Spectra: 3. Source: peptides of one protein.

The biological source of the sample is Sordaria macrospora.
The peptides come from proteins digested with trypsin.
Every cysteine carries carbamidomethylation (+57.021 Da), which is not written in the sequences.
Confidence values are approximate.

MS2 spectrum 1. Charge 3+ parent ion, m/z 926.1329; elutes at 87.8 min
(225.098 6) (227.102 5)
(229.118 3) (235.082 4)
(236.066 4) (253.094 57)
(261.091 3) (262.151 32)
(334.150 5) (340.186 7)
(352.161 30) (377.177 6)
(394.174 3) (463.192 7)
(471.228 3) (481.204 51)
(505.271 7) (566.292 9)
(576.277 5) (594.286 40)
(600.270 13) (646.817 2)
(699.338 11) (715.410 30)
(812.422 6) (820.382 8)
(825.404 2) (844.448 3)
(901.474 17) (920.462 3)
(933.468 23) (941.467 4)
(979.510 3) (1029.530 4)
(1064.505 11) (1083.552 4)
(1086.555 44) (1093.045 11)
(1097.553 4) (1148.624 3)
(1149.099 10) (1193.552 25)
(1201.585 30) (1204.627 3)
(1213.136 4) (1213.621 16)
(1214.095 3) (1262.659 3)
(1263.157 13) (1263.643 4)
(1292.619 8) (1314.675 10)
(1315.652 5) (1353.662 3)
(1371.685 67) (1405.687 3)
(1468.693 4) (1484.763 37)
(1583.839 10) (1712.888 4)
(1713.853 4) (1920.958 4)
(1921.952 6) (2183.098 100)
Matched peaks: 262.151 -> y2, 377.177 -> y3, 505.271 -> y4, 715.410 -> y6, 844.448 -> y7, 901.474 -> y8, 1029.530 -> y9, 1086.555 -> y10, 1201.585 -> y11, 1314.675 -> y12, 1371.685 -> y13, 1484.763 -> y14, 1583.839 -> y15, 1712.888 -> y16, 2183.098 -> y20, 1262.659 -> y23++, 253.094 -> b2, 352.161 -> b3, 481.204 -> b4, 594.286 -> b5, 820.382 -> b7, 933.468 -> b8, 1064.505 -> b9, 1193.552 -> b10, 1292.619 -> b11, 646.817 -> b11++, 1405.687 -> b12, 1353.662 -> y13-H2O, 1083.552 -> y20-NH3++, 235.082 -> b2-H2O, 334.150 -> b3-H2O, 463.192 -> b4-H2O, 576.277 -> b5-H2O, 225.098 -> a2, 566.292 -> a5, 920.462 -> precursor-NH3+++, 227.102 -> internal PE, 229.118 -> internal VE, 261.091 -> internal ME, 340.186 -> internal EIP, 471.228 -> internal PELM, 600.270 -> internal PELME, 699.338 -> internal PELMEV
Best match: DHVEIPELMEVLGLDGQGEPIKDSR
Confidence: high, 99%

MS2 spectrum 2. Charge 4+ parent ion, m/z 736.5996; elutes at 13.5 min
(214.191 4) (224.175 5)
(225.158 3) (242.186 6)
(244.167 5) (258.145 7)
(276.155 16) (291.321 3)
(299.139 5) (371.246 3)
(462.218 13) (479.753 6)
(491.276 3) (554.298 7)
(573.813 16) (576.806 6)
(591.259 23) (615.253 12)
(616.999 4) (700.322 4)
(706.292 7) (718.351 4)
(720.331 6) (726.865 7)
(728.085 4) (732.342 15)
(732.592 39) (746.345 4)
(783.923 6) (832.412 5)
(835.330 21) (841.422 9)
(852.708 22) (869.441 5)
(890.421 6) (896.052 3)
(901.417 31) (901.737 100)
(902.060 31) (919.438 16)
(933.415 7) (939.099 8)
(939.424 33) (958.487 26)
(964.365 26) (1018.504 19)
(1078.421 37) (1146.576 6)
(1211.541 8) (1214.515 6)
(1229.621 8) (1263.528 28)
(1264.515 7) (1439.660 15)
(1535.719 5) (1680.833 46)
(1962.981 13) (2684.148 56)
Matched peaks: 276.155 -> y2, 462.218 -> y4, 591.259 -> y5, 706.292 -> y6, 835.330 -> y7, 964.365 -> y8, 1078.421 -> y9, 1263.528 -> y11, 933.415 -> y17++, 901.417 -> y25+++, 939.099 -> y26+++, 242.186 -> b2, 491.276 -> b9++, 726.865 -> b14++, 1680.833 -> b16, 869.441 -> b17++, 258.145 -> y2-H2O, 2684.148 -> y25-H2O, 224.175 -> b2-H2O, 225.158 -> b2-NH3, 371.246 -> b3-H2O, 718.351 -> b14-NH3++, 832.412 -> b16-NH3++, 1962.981 -> b19-NH3, 214.191 -> a2, 732.342 -> precursor-NH3++++, 732.592 -> precursor-NH3++++ M+1
Best match: KIFGGQGHRPSEASIDGKNEEDEGEEK
Confidence: high, 99%

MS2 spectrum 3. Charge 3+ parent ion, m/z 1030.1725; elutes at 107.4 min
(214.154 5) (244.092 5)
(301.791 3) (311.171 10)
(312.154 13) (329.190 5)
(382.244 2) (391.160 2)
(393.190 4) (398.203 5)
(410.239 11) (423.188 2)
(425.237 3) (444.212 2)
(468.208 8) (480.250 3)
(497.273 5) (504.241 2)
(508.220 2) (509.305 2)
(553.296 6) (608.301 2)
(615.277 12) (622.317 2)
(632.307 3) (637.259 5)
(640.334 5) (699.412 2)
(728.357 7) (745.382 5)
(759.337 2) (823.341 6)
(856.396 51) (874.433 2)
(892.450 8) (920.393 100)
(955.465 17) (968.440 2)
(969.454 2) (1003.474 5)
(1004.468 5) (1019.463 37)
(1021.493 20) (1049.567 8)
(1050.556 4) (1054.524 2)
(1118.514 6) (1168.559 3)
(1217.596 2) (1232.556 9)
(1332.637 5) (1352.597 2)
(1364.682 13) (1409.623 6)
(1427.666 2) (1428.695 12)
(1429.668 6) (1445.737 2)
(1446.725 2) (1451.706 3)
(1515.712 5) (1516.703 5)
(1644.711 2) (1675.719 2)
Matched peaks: 393.190 -> y3, 508.220 -> y4, 637.259 -> y5, 823.341 -> y6, 920.393 -> y7, 1019.463 -> y8, 1118.514 -> y9, 1232.556 -> y10, 1428.695 -> y12, 1515.712 -> y13, 632.307 -> b6, 745.382 -> b7, 892.450 -> b8, 1021.493 -> b9, 1332.637 -> b12, 1445.737 -> b13, 329.190 -> y3-CH4SO, 759.337 -> y6-CH4SO, 856.396 -> y7-CH4SO, 955.465 -> y8-CH4SO, 1054.524 -> y9-CH4SO, 468.208 -> b5-NH3, 615.277 -> b6-NH3, 728.357 -> b7-NH3, 874.433 -> b8-H2O, 1003.474 -> b9-H2O, 1004.468 -> b9-NH3, 214.154 -> a2, 244.092 -> internal GGE, 311.171 -> internal PVN, 312.154 -> internal PVD, 391.160 -> internal GGEF, 398.203 -> internal SPVN, 410.239 -> internal PVNV, 425.237 -> internal PVDI, 509.305 -> internal PVNVV, 553.296 -> internal PVDIQ, 1516.703 -> y13 M+1
Best match: QIGGEFLFEPVDIQSPVNVVPWEDM[+15.9949]AR
Confidence: high, 99%

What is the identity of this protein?
FmHP protein (SMACR_07840, A0A8S8ZLP4).

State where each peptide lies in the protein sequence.
QIGGEFLFEPVDIQSPVNVVPWEDMAR (244-270), KIFGGQGHRPSEASIDGKNEEDEGEEK (317-343), DHVEIPELMEVLGLDGQGEPIKDSR (356-380).

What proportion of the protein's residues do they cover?
Out of 411 residues, 79; that is 19%.